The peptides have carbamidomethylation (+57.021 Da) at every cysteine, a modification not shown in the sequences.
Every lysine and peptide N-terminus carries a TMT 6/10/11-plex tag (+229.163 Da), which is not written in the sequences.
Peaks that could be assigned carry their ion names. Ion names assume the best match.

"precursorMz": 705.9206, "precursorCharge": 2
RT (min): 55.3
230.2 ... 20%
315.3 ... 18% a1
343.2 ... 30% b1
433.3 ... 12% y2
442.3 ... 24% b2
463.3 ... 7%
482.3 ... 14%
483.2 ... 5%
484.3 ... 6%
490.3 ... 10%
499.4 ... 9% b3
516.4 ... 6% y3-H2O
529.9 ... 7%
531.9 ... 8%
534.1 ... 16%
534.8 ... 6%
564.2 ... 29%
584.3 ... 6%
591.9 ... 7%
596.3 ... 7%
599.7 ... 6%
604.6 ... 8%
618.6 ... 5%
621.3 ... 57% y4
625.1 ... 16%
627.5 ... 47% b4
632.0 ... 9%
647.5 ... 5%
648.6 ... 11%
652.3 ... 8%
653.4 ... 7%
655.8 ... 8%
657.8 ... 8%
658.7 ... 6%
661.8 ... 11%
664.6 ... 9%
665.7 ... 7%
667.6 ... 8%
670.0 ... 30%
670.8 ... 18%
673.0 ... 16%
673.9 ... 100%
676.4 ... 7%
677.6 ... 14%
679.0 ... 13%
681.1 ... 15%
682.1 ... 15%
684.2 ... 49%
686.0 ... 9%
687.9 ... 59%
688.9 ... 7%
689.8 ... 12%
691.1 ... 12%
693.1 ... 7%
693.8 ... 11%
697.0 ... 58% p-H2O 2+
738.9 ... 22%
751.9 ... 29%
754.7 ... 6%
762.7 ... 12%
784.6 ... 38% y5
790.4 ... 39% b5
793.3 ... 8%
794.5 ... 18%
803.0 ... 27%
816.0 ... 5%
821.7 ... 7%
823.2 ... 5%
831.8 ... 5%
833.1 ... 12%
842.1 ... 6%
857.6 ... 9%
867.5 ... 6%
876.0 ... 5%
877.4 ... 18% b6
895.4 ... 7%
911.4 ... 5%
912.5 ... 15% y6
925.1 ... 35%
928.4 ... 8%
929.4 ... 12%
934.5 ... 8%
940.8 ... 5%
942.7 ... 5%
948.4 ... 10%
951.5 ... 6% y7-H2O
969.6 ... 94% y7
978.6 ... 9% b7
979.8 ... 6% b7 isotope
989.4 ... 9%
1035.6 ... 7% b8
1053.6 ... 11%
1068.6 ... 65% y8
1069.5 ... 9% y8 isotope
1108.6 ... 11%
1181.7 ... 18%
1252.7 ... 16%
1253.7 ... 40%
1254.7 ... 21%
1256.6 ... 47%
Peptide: LVGQYSTGK 0.99
Calculated monoisotopic mass: 1409.8284 Da
Mass error: -1.2 ppm
Share of listed intensity explained: 33%
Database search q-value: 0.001
Measured neutral mass: 1409.827 Da
Cleavage: one end was not made by the enzyme
Stretches of unproven order: none

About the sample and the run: Biological source: Homo sapiens. Sample conditions: fraction: 18. The proteins had been digested by trypsin. Instrument and fragmentation method: Orbitrap Fusion Lumos, CID. Low-resolution MS/MS; allow 0.5 m/z on fragment masses.